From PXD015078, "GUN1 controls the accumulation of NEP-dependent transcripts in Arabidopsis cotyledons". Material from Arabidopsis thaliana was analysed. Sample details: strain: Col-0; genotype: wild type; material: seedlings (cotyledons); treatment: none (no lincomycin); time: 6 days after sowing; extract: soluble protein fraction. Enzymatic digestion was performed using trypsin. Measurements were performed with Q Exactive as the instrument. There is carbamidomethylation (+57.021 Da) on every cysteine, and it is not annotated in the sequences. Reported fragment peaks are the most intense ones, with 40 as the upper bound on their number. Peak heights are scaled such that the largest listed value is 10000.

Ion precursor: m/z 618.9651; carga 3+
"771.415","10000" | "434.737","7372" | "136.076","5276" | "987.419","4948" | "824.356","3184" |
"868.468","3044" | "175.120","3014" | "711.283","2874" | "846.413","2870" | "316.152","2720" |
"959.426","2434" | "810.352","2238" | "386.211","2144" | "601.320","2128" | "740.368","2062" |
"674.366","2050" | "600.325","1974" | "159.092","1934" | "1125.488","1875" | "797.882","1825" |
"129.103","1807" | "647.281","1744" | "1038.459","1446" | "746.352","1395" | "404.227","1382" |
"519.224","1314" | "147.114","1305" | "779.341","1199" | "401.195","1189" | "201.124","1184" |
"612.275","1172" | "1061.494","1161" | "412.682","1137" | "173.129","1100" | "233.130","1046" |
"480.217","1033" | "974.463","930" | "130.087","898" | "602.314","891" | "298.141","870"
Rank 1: YPDDRDGPAPPGNVGATR
Estimated confidence: 99%
PTMs: none
Monoisotopic mass: 1853.8656 Da
Bond coverage: 9 of 17
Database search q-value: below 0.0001
Observed mass: 1853.873 Da
Order taken from the database: D4-R5, D6-A9, G12-V14, G15-T17
Fragment ions:
175.120 → y_1 +R
404.227 → y_4 +GAT
674.366 → y_7 +GNV
771.415 → y_8 +P
386.211 → y_8(2+)
868.468 → y_9 +P
434.737 → y_9(2+)
740.368 → y_15(2+)
797.882 → y_16(2+) +D
846.413 → y_17(2+) +P
647.281 → b_5
987.419 → b_9
233.130 → a_2
959.426 → a_9
136.076 → Imm-Y